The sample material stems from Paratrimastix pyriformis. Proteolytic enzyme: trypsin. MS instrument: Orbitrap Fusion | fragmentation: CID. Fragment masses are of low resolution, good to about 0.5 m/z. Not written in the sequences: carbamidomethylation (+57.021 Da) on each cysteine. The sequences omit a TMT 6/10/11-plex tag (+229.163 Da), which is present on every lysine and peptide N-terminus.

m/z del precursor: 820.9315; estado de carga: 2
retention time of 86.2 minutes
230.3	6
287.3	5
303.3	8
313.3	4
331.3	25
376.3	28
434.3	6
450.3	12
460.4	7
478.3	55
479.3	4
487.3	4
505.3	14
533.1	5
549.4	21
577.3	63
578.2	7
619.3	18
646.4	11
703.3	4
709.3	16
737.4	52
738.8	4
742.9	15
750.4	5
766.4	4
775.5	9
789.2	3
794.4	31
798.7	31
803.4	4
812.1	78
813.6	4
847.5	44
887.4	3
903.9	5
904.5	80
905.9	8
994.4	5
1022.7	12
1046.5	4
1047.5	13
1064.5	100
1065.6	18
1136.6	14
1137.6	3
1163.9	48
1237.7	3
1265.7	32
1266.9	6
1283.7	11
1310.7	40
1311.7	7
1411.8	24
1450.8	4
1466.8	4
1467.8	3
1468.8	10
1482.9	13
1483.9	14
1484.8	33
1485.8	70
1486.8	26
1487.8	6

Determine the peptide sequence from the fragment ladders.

At charge 2+, a precursor m/z of 820.9315 gives a neutral mass of 1639.848 Da.

y ladder, read from the C-terminal end, beginning with water plus a proton (19.018):
y1 376.3: +357.3 = K(+229.16)
y2 505.3: +129.0 = E
y3 619.3: +114.0 = N
y4 750.4: +131.1 = M
y5 847.5: +97.1 = P
y6 904.5: +57.0 = G
y7 1064.5: +160.0 = C(+57.02)
y8 1163.9: +99.4 = V
y9 1310.7: +146.8 = F
MH+ - last y ion: 330.2 = T with the terminal +229.16

b ladder (N-terminus first), start = proton (1.007):
b1 331.3: +330.3 = T with the terminal +229.16
b2 478.3: +147.0 = F
b3 577.3: +99.0 = V
b4 737.4: +160.1 = C(+57.02)
b5 794.4: +57.0 = G
b7 1022.7: +228.3 = possibly D + L/I, or E + V, or M + P, or N + N
b8 1136.6: +113.9 = N
b9 1265.7: +129.1 = E
What is left from the last b ion to MH+ less water: 357.1 = K(+229.16)

Peptide matched to the spectrum: TFVCGPMNEK, computed mass 1639.847 Da.

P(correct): 0.99
Peak labels:
1064.5: y7
904.5: y6
812.1: p-H2O^2
577.3: b3
478.3: b2
737.4: b4
1163.9: y8
847.5: y5
1310.7: y9
1265.7: b9
794.4: b5
376.3: y1
331.3: b1
549.4: a3
1065.6: y7 13C
619.3: y3
709.3: a4
1136.6: b8
505.3: y2
1047.5: y7-NH3
1022.7: b7
450.3: a2
303.3: a1
1311.7: y9 13C
460.4: b2-H2O
578.2: b3 13C
533.1: y7^2
750.4: y4
766.4: a5
1046.5: y7-H2O
487.3: y2-H2O
479.3: b2 13C
1137.6: b8 13C
1237.7: a9
887.4: y6-NH3